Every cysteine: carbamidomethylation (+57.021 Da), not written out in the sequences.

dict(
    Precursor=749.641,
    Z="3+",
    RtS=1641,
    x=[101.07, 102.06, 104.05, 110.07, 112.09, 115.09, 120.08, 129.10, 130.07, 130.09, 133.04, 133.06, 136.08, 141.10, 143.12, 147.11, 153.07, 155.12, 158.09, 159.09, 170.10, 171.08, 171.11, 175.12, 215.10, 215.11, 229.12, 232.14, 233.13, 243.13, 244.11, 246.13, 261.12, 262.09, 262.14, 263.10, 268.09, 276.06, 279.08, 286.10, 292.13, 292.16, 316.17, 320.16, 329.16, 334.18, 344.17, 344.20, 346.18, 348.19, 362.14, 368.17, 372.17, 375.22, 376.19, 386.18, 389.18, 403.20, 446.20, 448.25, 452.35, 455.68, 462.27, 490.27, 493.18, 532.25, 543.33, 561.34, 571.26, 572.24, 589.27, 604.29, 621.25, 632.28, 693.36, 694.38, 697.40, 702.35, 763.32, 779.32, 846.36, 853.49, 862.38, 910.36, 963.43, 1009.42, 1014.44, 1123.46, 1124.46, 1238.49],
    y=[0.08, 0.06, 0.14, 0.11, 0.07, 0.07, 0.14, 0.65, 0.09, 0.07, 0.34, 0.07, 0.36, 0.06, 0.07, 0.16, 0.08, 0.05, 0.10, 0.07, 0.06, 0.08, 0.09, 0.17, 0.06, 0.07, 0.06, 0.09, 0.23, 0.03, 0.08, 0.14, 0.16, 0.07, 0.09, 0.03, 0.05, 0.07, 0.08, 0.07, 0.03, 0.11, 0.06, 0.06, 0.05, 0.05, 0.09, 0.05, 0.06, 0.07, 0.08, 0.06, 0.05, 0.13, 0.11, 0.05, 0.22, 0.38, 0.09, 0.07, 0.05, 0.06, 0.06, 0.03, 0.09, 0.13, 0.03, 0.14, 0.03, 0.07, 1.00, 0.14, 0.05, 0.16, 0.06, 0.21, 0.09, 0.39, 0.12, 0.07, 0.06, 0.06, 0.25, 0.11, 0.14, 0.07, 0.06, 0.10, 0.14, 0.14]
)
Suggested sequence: PYQGWMM[+15.9949]VDCTCLGEGNGR (60%); alternatively PYQGWM[+15.9949]MVDCTCLGEGNGR (35%)
The site of the modification is ambiguous.
Fragment assignments, taking the likeliest candidate:
- y1, 175.12
- y2, 232.14
- y3, 346.18
- y4, 403.20
- y5, 532.25
- y6, 589.27
- y7, 702.35
- y8, 862.38
- y9, 963.43
- y10, 1123.46
- y11, 1238.49
- b2, 261.12
- b3, 389.18
- b4, 446.20
- b5, 632.28
- b6, 763.32
- b7, 910.36
- b8, 1009.42
- b9, 1124.46
- y1-NH3, 158.09
- y2-NH3, 215.11
- y3-NH3, 329.16
- y4-NH3, 386.18
- y6-H2O, 571.26
- y6-NH3, 572.24
- b7-CH4SO, 846.36
- a2, 233.13
- a5, 604.29
- int(LG-CO), 143.12
- int(LG), 171.11
- int(VD), 215.10
- int(GW), 244.11
- int(CT), 262.09
- int(DC), 276.06
- int(MM[+15.9949]), 279.08
- int(YQ), 292.13
- int(M[+15.9949]VD), 362.14
- int(QGW), 372.17
- int(MM[+15.9949]VD), 493.18
- imm Q, 101.07
- imm E, 102.06
- imm M, 104.05
- imm R-NH3, 112.09
- imm C(cam), 133.04
- imm Y, 136.08
- imm W, 159.09

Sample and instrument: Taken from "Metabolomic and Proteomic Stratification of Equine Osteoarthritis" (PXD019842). organism=Equus caballus. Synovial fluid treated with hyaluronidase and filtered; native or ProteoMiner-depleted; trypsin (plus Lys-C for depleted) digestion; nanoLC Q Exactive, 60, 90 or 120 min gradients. Sample details: material: synovial fluid; extract: ProteoMiner depleted. Proteins were digested with trypsin. Acquisition was done on Q Exactive.